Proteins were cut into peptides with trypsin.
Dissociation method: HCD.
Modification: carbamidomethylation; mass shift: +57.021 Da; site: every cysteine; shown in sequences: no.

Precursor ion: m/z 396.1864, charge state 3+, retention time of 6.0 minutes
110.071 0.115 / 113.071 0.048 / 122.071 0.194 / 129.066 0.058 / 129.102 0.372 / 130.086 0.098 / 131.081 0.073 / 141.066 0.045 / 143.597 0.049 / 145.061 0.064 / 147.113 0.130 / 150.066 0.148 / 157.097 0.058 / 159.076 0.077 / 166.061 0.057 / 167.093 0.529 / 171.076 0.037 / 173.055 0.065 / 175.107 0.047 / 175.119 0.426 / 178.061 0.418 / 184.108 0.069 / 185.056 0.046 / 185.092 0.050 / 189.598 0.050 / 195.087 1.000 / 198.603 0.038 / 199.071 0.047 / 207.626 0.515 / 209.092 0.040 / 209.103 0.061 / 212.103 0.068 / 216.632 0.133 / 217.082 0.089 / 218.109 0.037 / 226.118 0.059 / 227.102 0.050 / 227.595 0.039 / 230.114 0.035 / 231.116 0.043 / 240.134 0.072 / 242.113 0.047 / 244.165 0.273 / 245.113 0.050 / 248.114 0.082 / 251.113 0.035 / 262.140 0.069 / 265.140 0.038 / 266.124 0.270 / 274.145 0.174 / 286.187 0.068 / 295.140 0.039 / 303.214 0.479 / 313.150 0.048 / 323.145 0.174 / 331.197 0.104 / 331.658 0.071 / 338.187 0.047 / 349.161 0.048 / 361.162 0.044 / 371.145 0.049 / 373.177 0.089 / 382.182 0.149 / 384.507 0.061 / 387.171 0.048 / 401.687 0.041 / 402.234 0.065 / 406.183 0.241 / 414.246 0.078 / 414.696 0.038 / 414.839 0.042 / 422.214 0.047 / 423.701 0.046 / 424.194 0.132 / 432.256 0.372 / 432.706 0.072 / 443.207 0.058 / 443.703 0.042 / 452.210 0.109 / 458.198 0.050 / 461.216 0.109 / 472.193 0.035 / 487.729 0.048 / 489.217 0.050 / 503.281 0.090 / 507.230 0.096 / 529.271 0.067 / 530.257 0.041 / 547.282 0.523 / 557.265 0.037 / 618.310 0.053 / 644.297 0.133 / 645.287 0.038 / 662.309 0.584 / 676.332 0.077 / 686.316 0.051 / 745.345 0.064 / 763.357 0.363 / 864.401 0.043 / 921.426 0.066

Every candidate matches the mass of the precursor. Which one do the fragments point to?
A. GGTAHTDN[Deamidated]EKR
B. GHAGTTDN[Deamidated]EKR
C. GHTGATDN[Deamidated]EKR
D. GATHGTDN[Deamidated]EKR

Answer: B, GHAGTTDN[Deamidated]EKR. Looking at matched b and y ions, we get 11 for A, 18 for B, 12 for C and 13 for D.

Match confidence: 0.99
Matched peaks:
mz,ion
195.087,b2+
662.309,y5+
167.093,a2+
547.282,y4+
207.626,y3-H2O++
303.214,y2+
175.119,y1+
432.256,y3+
763.357,y6+
266.124,b3+
406.183,b5-H2O+
323.145,b4+
274.145,y4++
382.182,y6++
216.632,y3++
644.297,y5-H2O+
424.194,b5+
110.071,imm(H)
452.210,y8-H2O++
461.216,y8++
507.230,b6-H2O+
373.177,y6-H2O++
217.082,internal TD
248.114,b3-H2O+
414.246,y3-H2O+
159.076,internal GT
131.081,internal GT-CO
432.706,y7++
331.658,y5++
286.187,y2-NH3+
212.103,internal AGT-H2O
529.271,y4-H2O+
921.426,y8+
745.345,y6-H2O+
209.103,internal HA
129.066,internal AG
143.597,y2-NH3++
487.729,y9-H2O++
199.071,internal TD-H2O
423.701,y7-H2O++
141.066,internal GT-H2O
864.401,y7+
530.257,y4-NH3+
645.287,y5-NH3+
265.140,y4-H2O++
230.114,internal AGT